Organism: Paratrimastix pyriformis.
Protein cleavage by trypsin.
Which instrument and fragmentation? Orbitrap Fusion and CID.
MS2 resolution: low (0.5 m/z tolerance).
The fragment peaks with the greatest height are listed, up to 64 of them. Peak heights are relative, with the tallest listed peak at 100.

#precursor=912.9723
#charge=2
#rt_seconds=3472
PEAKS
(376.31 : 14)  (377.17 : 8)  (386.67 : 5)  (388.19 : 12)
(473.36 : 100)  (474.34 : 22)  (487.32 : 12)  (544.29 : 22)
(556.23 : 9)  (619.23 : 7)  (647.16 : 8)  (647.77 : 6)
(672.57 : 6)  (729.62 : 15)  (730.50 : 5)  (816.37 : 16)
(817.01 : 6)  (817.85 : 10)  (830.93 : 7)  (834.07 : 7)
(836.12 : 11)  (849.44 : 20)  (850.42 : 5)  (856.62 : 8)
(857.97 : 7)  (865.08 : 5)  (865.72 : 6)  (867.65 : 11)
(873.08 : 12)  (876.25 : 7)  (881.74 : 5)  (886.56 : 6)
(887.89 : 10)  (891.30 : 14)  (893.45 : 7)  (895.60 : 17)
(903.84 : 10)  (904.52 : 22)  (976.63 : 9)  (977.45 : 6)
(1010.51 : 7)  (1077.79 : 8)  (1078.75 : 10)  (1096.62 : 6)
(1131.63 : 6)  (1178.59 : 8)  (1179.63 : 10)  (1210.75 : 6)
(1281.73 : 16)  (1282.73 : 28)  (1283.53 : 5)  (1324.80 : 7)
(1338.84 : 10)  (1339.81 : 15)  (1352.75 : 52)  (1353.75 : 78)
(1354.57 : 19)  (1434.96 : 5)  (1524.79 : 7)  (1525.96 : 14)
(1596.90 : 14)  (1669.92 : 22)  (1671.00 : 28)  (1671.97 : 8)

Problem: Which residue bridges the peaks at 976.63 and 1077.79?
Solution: The gap comes to 101.16. The residue that fits is threonine (T), residue mass 101.05.

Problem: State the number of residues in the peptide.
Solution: Number of residues: 14.

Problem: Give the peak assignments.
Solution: y1 +K[TMT6plex] at 376.31; y2 +P at 473.36; y3 +A at 544.29; y5 +GA at 672.57; y6 +G at 729.62; y7 +S at 816.37; y8 +C[Carbamidomethyl] at 976.63; y9 +T at 1077.79; y10 +T at 1178.59; y11 +C[Carbamidomethyl] at 1338.84; y13 +SV at 1524.79; b2 +[TMT6plex]-AS at 388.19; b3 +V at 487.32; b4 +C[Carbamidomethyl] at 647.16; b6 +TT at 849.44; b8 +C[Carbamidomethyl]S at 1096.62; b10 +GG at 1210.75; b11 +A at 1281.73; b12 +A at 1352.75; a4 at 619.23; p-H2O²⁺ at 903.84; y2 iso1 at 474.34; b6 iso1 at 850.42; y8 iso1 at 977.45

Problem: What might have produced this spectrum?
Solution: [TMT6plex]-ASVC[Carbamidomethyl]TTC[Carbamidomethyl]SGGAAPK[TMT6plex]
Posterior probability: 99%
Not ruled out: none